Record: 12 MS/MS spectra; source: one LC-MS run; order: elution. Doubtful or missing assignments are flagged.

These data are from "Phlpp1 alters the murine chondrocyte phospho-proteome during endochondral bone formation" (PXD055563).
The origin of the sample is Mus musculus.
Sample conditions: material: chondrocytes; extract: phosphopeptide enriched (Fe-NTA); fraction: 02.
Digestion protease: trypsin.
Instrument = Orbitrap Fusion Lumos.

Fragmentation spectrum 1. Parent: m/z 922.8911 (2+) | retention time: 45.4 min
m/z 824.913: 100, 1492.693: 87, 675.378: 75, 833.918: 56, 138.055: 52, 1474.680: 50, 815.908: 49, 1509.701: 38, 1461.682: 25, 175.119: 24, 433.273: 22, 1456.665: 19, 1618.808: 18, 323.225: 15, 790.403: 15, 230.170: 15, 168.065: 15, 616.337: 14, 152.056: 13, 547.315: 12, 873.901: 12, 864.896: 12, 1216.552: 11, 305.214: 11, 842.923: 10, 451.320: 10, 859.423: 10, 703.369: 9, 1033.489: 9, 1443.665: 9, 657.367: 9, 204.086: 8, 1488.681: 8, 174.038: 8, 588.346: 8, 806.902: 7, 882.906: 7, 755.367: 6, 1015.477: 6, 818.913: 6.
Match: (tmtpro)-QNS(ph)SSS(ph)DSGGSIVR
Est. probability: 85%
Other contenders: (tmtpro)-QNS(ph)SS(ph)SDSGGSIVR 10%
Localization is not certain.
Elemental formula: C60[13C]7H116N20[15N]2O34P2 | Theoretical neutral mass: 1843.7675 Da | Matched intensity: 26% | Observed mass: 1843.768 Da
Interpreted peaks (first sequence):
* 175.119 = y1+
* 305.214 = whole tag
* 433.273 = b1+
* 547.315 = b2+
* 588.346 = y6+
* 616.337 = b3-H3PO4+
* 657.367 = y7-H2O+
* 675.378 = y7+
* 703.369 = b4-H3PO4+
* 790.403 = y8+
* 859.423 = y9-H3PO4+
* 873.901 = precursor-H3PO4++
* 1033.489 = y11-H3PO4+

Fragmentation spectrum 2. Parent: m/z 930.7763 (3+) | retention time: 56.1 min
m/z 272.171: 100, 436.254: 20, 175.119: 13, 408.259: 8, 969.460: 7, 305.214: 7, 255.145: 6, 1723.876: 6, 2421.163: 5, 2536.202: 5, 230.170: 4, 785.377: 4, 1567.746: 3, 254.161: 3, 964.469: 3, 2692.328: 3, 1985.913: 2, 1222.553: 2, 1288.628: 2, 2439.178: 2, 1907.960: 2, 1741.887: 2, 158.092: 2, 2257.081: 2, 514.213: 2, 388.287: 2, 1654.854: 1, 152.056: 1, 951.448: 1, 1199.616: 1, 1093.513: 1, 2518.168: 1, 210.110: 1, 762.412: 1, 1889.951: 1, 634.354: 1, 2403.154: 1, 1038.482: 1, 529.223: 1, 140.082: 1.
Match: (tmtpro)-MPTQSDEEK(tmtpro)S(ph)PSPTAEDPR
Est. probability: 90%
Other contenders: (tmtpro)-MPTQSDEEK(tmtpro)SPS(ph)PTAEDPR 5%
Localization is not certain.
Elemental formula: C101[13C]14H187N26[15N]4O45PS | Theoretical neutral mass: 2789.3076 Da | Matched intensity: 86% | Observed mass: 2789.307 Da
Interpreted peaks (first sequence):
* 158.092 = y1-NH3+
* 175.119 = y1+
* 254.161 = y2-H2O+
* 255.145 = y2-NH3+
* 272.171 = y2+
* 305.214 = whole tag
* 408.259 = a1+
* 436.254 = b1+
* 514.213 = int PTAED
* 529.223 = int PTQSD
* 634.354 = b3+
* 762.412 = b4+
* 785.377 = y7+
* 951.448 = y9-H2O+
* 964.469 = b6+
* 969.460 = y9+
* 1038.482 = y10-H3PO4+
* 1093.513 = b7+
* 1222.553 = b8+
* 1654.854 = b9+
* 1723.876 = b10-H3PO4+
* 1907.960 = b12-H3PO4+
* 2257.081 = b15-H2O+
* 2421.163 = b17-H3PO4+

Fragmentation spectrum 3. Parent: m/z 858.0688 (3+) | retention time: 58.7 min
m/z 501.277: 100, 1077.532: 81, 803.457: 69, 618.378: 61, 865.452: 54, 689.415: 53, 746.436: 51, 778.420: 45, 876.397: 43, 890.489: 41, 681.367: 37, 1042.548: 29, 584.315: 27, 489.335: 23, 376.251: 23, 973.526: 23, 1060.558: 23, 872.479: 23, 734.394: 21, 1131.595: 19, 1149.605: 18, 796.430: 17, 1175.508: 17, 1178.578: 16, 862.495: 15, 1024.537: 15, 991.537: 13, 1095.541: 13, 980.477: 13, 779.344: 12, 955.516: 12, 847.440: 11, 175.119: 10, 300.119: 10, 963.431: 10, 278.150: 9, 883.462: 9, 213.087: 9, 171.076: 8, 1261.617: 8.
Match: (tmtpro)-ALEAGGSTSAM(ox)TPDSPPT(ph)PTQR
Est. probability: 98%
Elemental formula: C97[13C]7H172N27[15N]2O42PS | Theoretical neutral mass: 2571.1849 Da | Matched intensity: 86% | Observed mass: 2571.185 Da
Interpreted peaks:
* 175.119 = y1+
* 213.087 = int PD
* 300.119 = int PDS
* 376.251 = b1+
* 489.335 = b2+
* 501.277 = y4+
* 584.315 = y5-H3PO4+
* 618.378 = b3+
* 681.367 = y6-H3PO4+
* 689.415 = b4+
* 746.436 = b5+
* 778.420 = y7-H3PO4+
* 779.344 = y6+
* 803.457 = b6+
* 862.495 = a7+
* 865.452 = y8-H3PO4+
* 872.479 = b7-H2O+
* 876.397 = y7+
* 890.489 = b7+
* 963.431 = y8+
* 973.526 = b8-H2O+
* 980.477 = y9-H3PO4+
* 991.537 = b8+
* 1060.558 = b9-H2O+
* 1077.532 = y10-H3PO4+
* 1131.595 = b10-H2O+
* 1149.605 = b10+
* 1175.508 = y10+
* 1178.578 = y11-H3PO4+

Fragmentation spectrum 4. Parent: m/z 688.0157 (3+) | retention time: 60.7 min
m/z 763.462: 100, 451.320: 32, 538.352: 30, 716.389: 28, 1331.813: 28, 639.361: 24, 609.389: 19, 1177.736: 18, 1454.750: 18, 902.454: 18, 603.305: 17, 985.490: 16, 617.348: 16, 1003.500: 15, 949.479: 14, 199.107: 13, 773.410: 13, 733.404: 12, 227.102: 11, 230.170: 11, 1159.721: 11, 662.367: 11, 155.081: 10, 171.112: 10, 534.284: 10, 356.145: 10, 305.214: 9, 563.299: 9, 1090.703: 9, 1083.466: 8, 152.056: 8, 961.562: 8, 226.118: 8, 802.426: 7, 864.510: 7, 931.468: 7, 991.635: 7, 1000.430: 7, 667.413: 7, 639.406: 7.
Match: (tmtpro)-GGDS(ph)IGETPTPGASK(tmtpro)
Est. probability: 99%
Elemental formula: C72[13C]14H143N18[15N]4O33P | Theoretical neutral mass: 2061.0277 Da | Matched intensity: 58% | Observed mass: 2061.025 Da
Interpreted peaks:
* 155.081 = int PG
* 171.112 = int IG
* 199.107 = int TP
* 226.118 = int PGA
* 305.214 = whole tag
* 451.320 = y1+
* 534.284 = b3+
* 538.352 = y2+
* 603.305 = b4-H3PO4+
* 609.389 = y3+
* 716.389 = b5-H3PO4+
* 763.462 = y5+
* 773.410 = b6-H3PO4+
* 864.510 = y6+
* 902.454 = b7-H3PO4+
* 961.562 = y7+
* 1000.430 = b7+
* 1003.500 = b8-H3PO4+
* 1083.466 = b8-H2O+

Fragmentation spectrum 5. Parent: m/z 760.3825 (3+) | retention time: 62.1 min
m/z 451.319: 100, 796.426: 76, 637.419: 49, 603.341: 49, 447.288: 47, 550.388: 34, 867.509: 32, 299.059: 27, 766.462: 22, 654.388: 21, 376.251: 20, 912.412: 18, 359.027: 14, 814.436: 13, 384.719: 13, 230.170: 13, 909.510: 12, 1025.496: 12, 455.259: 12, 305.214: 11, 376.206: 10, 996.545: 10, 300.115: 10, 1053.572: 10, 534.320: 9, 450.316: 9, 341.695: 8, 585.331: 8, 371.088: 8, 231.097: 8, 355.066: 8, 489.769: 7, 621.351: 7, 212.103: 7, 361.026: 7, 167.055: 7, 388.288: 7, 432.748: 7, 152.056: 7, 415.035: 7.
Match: (tmtpro)-AASS(ph)PNLSNGETESVK(tmtpro)
Est. probability: 99%
Elemental formula: C80[13C]14H158N21[15N]4O37P | Theoretical neutral mass: 2278.1339 Da | Matched intensity: 61% | Observed mass: 2278.126 Da
Interpreted peaks:
* 212.103 = int PN
* 231.097 = int ET
* 305.214 = whole tag
* 376.251 = b1+
* 447.288 = b2+
* 451.319 = y1+
* 489.769 = y6-H2O++
* 534.320 = b3+
* 550.388 = y2+
* 603.341 = b4-H3PO4+
* 637.419 = y3+
* 766.462 = y4+
* 814.436 = b6-H3PO4+
* 867.509 = y5+
* 912.412 = b6+
* 996.545 = y6+
* 1025.496 = b7+
* 1053.572 = y7+

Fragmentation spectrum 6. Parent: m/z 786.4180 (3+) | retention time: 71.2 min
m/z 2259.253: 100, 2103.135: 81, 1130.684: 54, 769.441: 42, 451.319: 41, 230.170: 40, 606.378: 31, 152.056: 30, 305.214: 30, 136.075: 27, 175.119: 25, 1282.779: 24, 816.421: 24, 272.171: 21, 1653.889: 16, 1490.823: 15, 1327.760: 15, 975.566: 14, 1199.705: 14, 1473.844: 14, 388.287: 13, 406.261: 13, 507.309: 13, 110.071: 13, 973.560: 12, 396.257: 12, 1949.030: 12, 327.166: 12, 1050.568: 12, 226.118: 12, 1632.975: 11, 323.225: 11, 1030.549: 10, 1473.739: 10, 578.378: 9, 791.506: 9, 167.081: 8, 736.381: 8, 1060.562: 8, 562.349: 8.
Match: (tmtpro)-TTVYYQS(ph)PLESK(tmtpro)PR
Est. probability: 99%
Elemental formula: C91[13C]14H168N21[15N]4O33P | Theoretical neutral mass: 2356.2325 Da | Matched intensity: 40% | Observed mass: 2356.232 Da
Interpreted peaks:
* 136.075 = Imm-Y
* 175.119 = y1+
* 272.171 = y2+
* 305.214 = whole tag
* 396.257 = y4++
* 406.261 = b1+
* 507.309 = b2+
* 578.378 = a3+
* 606.378 = b3+
* 769.441 = b4+
* 791.506 = y4+
* 1060.562 = b6+
* 1130.684 = y7+
* 1199.705 = y8-H3PO4+
* 1327.760 = y9-H3PO4+
* 1490.823 = y10-H3PO4+
* 1653.889 = y11-H3PO4+

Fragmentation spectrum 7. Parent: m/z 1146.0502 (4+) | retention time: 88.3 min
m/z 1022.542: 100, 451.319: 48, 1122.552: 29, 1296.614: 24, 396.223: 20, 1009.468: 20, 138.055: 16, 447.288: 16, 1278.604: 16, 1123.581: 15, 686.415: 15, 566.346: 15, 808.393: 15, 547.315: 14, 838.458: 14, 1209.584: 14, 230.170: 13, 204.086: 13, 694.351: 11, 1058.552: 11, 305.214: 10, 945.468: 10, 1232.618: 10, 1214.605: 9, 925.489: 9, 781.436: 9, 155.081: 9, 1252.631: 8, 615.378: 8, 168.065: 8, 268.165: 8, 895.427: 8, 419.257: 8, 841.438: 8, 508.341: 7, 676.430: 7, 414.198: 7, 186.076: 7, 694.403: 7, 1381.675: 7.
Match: (tmtpro)-NQM(ox)GGSNISSPGLQPS(ph)TQLSNLGSTETLEETPSGSQDK(tmtpro)
Est. probability: 20%
Other contenders: (tmtpro)-NQM(ox)GGSNISSPGLQPSTQLS(ph)NLGSTETLEETPSGSQDK(tmtpro) 20%; (tmtpro)-NQM(ox)GGSNISSPGLQPSTQLSNLGS(ph)TETLEETPSGSQDK(tmtpro) 20%; (tmtpro)-NQM(ox)GGSNISSPGLQPST(ph)QLSNLGSTETLEETPSGSQDK(tmtpro) 10%; something else 30%
Localization is not certain.
Observed mass: 4580.172 Da
Interpreted peaks (first sequence):
* 155.081 = int PG
* 268.165 = int PGL
* 305.214 = whole tag
* 396.223 = int PGLQ
* 419.257 = b1+
* 451.319 = y1+
* 547.315 = b2+
* 566.346 = y2+
* 694.351 = b3+
* 694.403 = y3+
* 781.436 = y4+
* 808.393 = b5+
* 838.458 = y5+
* 895.427 = b6+
* 925.489 = y6+
* 945.468 = b7-CH4SO+
* 1009.468 = b7+
* 1022.542 = y7+
* 1058.552 = b8-CH4SO+
* 1122.552 = b8+
* 1123.581 = y8+
* 1209.584 = b9+
* 1232.618 = b10-CH4SO+
* 1252.631 = y9+
* 1278.604 = b10-H2O+
* 1296.614 = b10+
* 1381.675 = y10+

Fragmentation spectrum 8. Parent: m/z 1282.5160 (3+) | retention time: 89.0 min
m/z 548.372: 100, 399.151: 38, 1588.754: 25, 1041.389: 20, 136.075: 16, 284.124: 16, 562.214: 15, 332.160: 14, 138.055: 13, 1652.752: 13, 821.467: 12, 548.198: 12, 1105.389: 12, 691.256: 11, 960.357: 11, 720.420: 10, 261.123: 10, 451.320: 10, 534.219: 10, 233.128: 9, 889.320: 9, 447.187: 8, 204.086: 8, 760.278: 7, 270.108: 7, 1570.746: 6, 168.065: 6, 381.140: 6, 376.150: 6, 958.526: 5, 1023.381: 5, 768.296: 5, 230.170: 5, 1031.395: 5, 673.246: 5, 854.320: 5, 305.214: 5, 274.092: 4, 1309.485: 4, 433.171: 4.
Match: (ac)-SYPADDYES(ph)EAAYDPYAYPGDYDM(ox)HTGDPK(tmtpro)
Est. probability: 25%
Other contenders: (ac)-SYPADDYESEAAYDPYAY(ph)PGDYDM(ox)HTGDPK(tmtpro) 20%; (ac)-SYPADDYESEAAY(ph)DPYAYPGDYDM(ox)HTGDPK(tmtpro) 20%; (ac)-SYPADDYESEAAYDPY(ph)AYPGDYDM(ox)HTGDPK(tmtpro) 20%; something else 15%
Localization is not certain.
Observed mass: 3844.526 Da
Interpreted peaks (first sequence):
* 136.075 = Imm-Y
* 270.108 = int PGD
* 284.124 = int PAD
* 305.214 = whole tag
* 332.160 = int YPA
* 376.150 = int YDP
* 399.151 = int PADD
* 433.171 = int YPGD
* 447.187 = int YPAD
* 451.320 = y1+
* 548.198 = int PGDYD
* 548.372 = y2+
* 562.214 = int PADDY
* 673.246 = b6-H2O+
* 691.256 = b6+
* 720.420 = y4+
* 821.467 = y5+
* 854.320 = b7+
* 958.526 = y6+
* 1588.754 = y12-CH4SO+
* 1652.752 = y12+

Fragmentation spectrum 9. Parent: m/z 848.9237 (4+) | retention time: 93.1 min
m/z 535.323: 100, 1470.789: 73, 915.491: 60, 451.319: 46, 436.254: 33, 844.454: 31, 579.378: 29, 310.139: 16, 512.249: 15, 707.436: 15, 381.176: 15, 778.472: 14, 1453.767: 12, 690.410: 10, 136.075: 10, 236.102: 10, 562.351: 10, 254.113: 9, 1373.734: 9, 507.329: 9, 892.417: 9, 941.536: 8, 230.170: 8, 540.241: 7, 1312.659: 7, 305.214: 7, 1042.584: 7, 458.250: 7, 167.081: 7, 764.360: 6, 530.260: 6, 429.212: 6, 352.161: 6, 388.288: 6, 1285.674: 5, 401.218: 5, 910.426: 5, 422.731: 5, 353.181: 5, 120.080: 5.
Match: (tmtpro)-MVPPDAPSSVSTGS(ph)PQPPSFTYAQQK(tmtpro)
Est. probability: 65%
Other contenders: (tmtpro)-MVPPDAPSSVS(ph)TGSPQPPSFTYAQQK(tmtpro) 15%; (tmtpro)-MVPPDAPSSVST(ph)GSPQPPSFTYAQQK(tmtpro) 10%
Localization is not certain.
Observed mass: 3391.666 Da
Interpreted peaks (first sequence):
* 120.080 = Imm-F
* 136.075 = Imm-Y
* 305.214 = whole tag
* 310.139 = int PPD
* 381.176 = int PPDA
* 429.212 = int PPSF
* 436.254 = b1+
* 451.319 = y1+
* 507.329 = a2+
* 530.260 = int PPSFT
* 535.323 = b2+
* 562.351 = y2-NH3+
* 579.378 = y2+
* 690.410 = y3-NH3+
* 707.436 = y3+
* 778.472 = y4+
* 844.454 = b5+
* 915.491 = b6+
* 941.536 = y5+
* 1042.584 = y6+
* 1285.674 = b10+
* 1373.734 = y9+
* 1453.767 = y10-NH3+
* 1470.789 = y10+

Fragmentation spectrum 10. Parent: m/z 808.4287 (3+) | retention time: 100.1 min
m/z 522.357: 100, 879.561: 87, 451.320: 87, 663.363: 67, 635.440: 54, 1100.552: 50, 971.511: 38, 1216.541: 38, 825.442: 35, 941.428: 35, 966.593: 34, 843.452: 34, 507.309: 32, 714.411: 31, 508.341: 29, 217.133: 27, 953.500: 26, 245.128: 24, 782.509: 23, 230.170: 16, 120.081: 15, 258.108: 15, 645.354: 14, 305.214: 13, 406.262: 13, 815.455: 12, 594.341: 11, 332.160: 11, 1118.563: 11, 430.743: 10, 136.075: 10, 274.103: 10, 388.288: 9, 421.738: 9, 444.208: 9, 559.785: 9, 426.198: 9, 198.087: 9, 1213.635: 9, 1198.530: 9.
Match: (tmtpro)-TTSS(ph)PTQELQSPFLAK(tmtpro)
Est. probability: 98%
Elemental formula: C92[13C]14H174N21[15N]4O36P | Theoretical neutral mass: 2422.2642 Da | Matched intensity: 65% | Observed mass: 2422.264 Da
Interpreted peaks:
* 120.081 = Imm-F
* 217.133 = int PF-CO
* 245.128 = int PF
* 258.108 = int QE
* 305.214 = whole tag
* 332.160 = int SPF
* 406.262 = b1+
* 451.320 = y1+
* 507.309 = b2+
* 522.357 = y2+
* 594.341 = b3+
* 635.440 = y3+
* 663.363 = b4-H3PO4+
* 782.509 = y4+
* 879.561 = y5+
* 941.428 = b6-H2O+
* 966.593 = y6+
* 1118.563 = b8-H3PO4+
* 1198.530 = b8-H2O+
* 1216.541 = b8+

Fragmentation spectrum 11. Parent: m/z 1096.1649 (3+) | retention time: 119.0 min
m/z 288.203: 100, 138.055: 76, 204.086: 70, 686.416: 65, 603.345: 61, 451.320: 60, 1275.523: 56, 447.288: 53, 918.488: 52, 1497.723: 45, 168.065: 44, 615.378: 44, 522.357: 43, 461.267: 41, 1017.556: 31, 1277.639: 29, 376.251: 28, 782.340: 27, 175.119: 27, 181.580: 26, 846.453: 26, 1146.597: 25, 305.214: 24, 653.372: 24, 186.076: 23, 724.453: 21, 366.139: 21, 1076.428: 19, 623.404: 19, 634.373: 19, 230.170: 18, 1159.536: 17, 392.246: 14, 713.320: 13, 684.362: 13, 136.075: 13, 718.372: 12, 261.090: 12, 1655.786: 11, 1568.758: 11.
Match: (tmtpro)-SS(ph)PGSM(ox)EQAALGDSAGYMEVSLDSLDLR
Est. probability: 98%
Elemental formula: C127[13C]7H218N33[15N]2O54PS2 | Theoretical neutral mass: 3285.4743 Da | Matched intensity: 47% | Observed mass: 3285.473 Da
Interpreted peaks:
* 136.075 = Imm-Y
* 175.119 = y1+
* 261.090 = int ME
* 288.203 = y2+
* 305.214 = whole tag
* 392.246 = b1+
* 461.267 = b2-H3PO4+
* 603.345 = y5+
* 713.320 = b4+
* 718.372 = y6+
* 782.340 = b5-H2O+
* 918.488 = y8+
* 1017.556 = y9+
* 1076.428 = b7+
* 1146.597 = y10+
* 1275.523 = b9+
* 1277.639 = y11+
* 1497.723 = y13+
* 1568.758 = y14+
* 1655.786 = y15+

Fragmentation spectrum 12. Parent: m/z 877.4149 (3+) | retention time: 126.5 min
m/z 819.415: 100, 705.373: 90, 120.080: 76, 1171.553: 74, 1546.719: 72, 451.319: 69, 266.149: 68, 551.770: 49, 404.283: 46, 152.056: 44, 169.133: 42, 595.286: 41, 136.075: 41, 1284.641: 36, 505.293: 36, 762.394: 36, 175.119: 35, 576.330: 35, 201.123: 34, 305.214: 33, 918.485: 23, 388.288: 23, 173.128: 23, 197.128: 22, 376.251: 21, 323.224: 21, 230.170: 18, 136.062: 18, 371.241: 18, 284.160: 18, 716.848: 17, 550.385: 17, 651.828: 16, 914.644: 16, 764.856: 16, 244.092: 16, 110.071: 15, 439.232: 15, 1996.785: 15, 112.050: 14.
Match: (tmtpro)-AEAEGGVS(ph)DSLEDIEESPVSII
Est. probability: 85%
Other contenders: something else 15%
Elemental formula: C102[13C]7H178N23[15N]2O47P | Theoretical neutral mass: 2629.2220 Da | Matched intensity: 39% | Observed mass: 2629.223 Da
Interpreted peaks:
* 244.092 = int EGG
* 266.149 = int SPV-H2O
* 284.160 = int SPV
* 305.214 = whole tag
* 376.251 = b1+
* 505.293 = b2+
* 576.330 = b3+
* 705.373 = b4+
* 762.394 = b5+
* 819.415 = b6+
* 918.485 = b7+
* 1546.719 = b13-H3PO4+